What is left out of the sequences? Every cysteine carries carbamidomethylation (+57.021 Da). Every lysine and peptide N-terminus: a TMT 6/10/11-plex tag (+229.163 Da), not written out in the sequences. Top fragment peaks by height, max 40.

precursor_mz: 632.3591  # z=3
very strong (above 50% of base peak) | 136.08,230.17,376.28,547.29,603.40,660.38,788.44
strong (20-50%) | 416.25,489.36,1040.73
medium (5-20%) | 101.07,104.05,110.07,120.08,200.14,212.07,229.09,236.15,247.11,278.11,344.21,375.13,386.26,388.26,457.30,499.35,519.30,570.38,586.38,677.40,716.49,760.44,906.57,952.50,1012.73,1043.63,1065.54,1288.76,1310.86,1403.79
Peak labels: 376.28 y1 +K; 489.36 y2 +L; 603.40 y3 +N; 716.49 y4 +L; 416.25 b1 +W; 547.29 b2 +M; 660.38 b3 +I; 788.44 b4 +Q; 1065.54 b6 +YN; 586.38 y3-NH3; 388.26 a1; 519.30 a2; 760.44 a4; 229.09 internal NN; 278.11 internal YN; 101.07 immonium Q; 104.05 immonium M; 136.08 immonium Y; 230.17 tag ion
Peptide call: WMIQYNNLNLK (0.99)
Modifications: only the fixed ones
Calculated mass: 1894.0541 Da
Protein match: C-1-tetrahydrofolate synthase, cytoplasmic (MTHFD1, P11586)
Taxon: Homo sapiens
Order not shown by the fragments: Y5-N6

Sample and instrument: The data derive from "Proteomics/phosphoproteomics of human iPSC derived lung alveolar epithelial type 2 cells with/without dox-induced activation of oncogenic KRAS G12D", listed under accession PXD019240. Species of origin: Homo sapiens. Sample conditions: strain: iPSC line with NKX2-1 GFP and SFTPC tdTomato reporters; material: iPSC-derived alveolar epithelial type 2 cells; genotype: doxycycline-inducible KRAS G12D in AAVS1; extract: whole proteome; tmt mix: doxycycline vs vehicle. The peptides result from digestion with trypsin. Mass spectrometer: Q Exactive HF-X. These are deconvoluted peaks, so an ion of higher charge, the precursor included, can appear at its 1+ m/z.